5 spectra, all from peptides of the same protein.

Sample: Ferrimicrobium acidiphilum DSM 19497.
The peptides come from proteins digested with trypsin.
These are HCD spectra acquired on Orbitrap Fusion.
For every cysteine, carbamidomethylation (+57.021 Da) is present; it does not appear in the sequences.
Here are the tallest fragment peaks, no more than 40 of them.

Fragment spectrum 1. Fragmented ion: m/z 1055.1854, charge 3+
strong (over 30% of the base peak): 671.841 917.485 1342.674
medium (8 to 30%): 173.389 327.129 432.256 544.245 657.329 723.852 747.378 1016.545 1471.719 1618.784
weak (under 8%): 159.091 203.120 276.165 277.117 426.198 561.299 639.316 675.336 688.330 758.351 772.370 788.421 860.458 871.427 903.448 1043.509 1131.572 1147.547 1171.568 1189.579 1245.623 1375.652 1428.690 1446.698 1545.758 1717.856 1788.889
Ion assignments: 276.165 is y2 +TR | 432.256 is y4 +GV | 561.299 is y5 +E | 747.378 is y6 +W | 860.458 is y7 +L | 917.485 is y8 +G | 1016.545 is y9 +V | 1131.572 is y10 +D | 1245.623 is y11 +N | 1342.674 is y12 +P | 671.841 is y12++ | 1471.719 is y13 +E | 1618.784 is y14 +F | 1717.856 is y15 +V | 1788.889 is y16 +A | 675.336 is b6 | 788.421 is b7 +L | 903.448 is b8 +D | 1189.579 is b11 +GTQ | 1375.652 is b12 +W | 1446.698 is b13 +A | 1545.758 is b14 +V | 544.245 is b5-H2O | 657.329 is b6-H2O | 1043.509 is b10-H2O | 1171.568 is b11-H2O | 1428.690 is b13-H2O | 203.120 is a2 | 277.117 is internal FE | 327.129 is internal PND | 426.198 is internal PNDV | 159.091 is imm(W)
Candidates, best first: {"MVETTILDGTQWAVFEPNDVGLWEGVTR": 0.99}

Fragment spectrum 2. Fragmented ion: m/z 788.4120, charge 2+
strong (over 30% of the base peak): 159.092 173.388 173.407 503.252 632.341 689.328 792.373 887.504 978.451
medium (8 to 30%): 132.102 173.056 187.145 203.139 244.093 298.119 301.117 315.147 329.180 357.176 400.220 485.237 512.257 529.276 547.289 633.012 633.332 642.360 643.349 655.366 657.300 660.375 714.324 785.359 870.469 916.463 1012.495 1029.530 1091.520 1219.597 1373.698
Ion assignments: 132.102 is y1 +L | 203.139 is y2 +A | 503.252 is y5 +QDG | 689.328 is y6 +W | 916.463 is y9 +GGL | 1029.530 is y10 +L | 329.180 is b3 +TLN | 400.220 is b4 +A | 547.289 is b5 +F | 660.375 is b6 +L | 887.504 is b9 +GGL | 1373.698 is b13 | 357.176 is y4-H2O | 485.237 is y5-H2O | 1012.495 is y10-NH3 | 529.276 is b5-H2O | 642.360 is b6-H2O | 643.349 is b6-NH3 | 870.469 is b9-NH3 | 187.145 is a2 | 173.056 is internal DG | 244.093 is internal QD | 301.117 is internal QDG | 315.147 is internal WQ | 159.092 is imm(W)
Candidates, best first: {"TLNAFLGGLWQDGAL": 0.99}

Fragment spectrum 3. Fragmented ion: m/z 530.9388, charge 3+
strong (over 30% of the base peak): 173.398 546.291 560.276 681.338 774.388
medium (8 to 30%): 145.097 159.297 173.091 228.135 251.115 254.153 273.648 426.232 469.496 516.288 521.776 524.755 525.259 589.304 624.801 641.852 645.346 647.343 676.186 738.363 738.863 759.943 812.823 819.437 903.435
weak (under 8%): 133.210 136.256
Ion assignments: 546.291 is y5 | 273.648 is y5++ | 645.346 is y6 +V | 774.388 is y7 +E | 903.435 is y8 +E | 173.091 is b2 +TA | 426.232 is b5 +PGV | 589.304 is b6 +Y | 145.097 is a2 | 525.259 is precursor-NH3+++
Candidates, best first: {"TAPGVYVEEVPSSQK": 0.99}

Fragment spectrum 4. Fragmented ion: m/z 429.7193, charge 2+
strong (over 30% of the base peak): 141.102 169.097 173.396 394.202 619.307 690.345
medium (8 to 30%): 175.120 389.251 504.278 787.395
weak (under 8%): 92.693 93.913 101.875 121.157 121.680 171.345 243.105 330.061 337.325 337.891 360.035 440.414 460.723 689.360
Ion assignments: 175.120 is y1 +R | 389.251 is y3 +TI | 504.278 is y4 +D | 619.307 is y5 +N[Deamidated] | 690.345 is y6 +A | 787.395 is y7 +P | 394.202 is y7++ | 169.097 is b2 +AP | 141.102 is a2
Candidates, best first: {"APAN[Deamidated]DTIR": 0.99}

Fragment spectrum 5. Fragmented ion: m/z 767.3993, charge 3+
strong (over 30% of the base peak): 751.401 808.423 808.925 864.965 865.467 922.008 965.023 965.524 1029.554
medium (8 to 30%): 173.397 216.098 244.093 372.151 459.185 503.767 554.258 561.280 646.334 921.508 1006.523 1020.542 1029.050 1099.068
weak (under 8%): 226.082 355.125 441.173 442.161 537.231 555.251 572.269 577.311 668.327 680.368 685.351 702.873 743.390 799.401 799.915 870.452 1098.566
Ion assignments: 577.311 is y5 | 1006.523 is y8 +CIR | 503.767 is y8++ | 561.280 is y9++ +N[Deamidated] | 646.334 is y11++ +GI | 702.873 is y12++ +I | 751.401 is y13++ +P | 808.423 is y14++ +N | 864.965 is y15++ +L | 921.508 is y16++ +L | 965.023 is y17++ +S | 1029.050 is y18++ +Q | 244.093 is b2 +NE | 372.151 is b3 +Q | 459.185 is b4 +S | 572.269 is b5 +L | 685.351 is b6 +L | 799.401 is b7 +N | 799.915 is y14-NH3++ | 1020.542 is y18-NH3++ | 226.082 is b2-H2O | 355.125 is b3-NH3 | 441.173 is b4-H2O | 442.161 is b4-NH3 | 554.258 is b5-H2O | 668.327 is b6-NH3 | 216.098 is a2 | 808.925 is y14++ iso1 | 865.467 is y15++ iso1 | 922.008 is y16++ iso1 | 965.524 is y17++ iso1 | 1029.554 is y18++ iso1
Candidates, best first: {"NEQSLLNPIGIN[Deamidated]CIRPFGTR": 0.99}

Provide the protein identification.
Phage tail sheath protein (FEAC_28460, A0A0D8FR14).

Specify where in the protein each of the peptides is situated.
TAPGVYVEEVPSSQK (5-19), APANDTIR (359-366), NEQSLLNPIGINCIRPFGTR (378-397), MVETTILDGTQWAVFEPNDVGLWEGVTR (424-451), TLNAFLGGLWQDGAL (452-466).

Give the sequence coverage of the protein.
Coverage by residue: 86 of 521 (17%).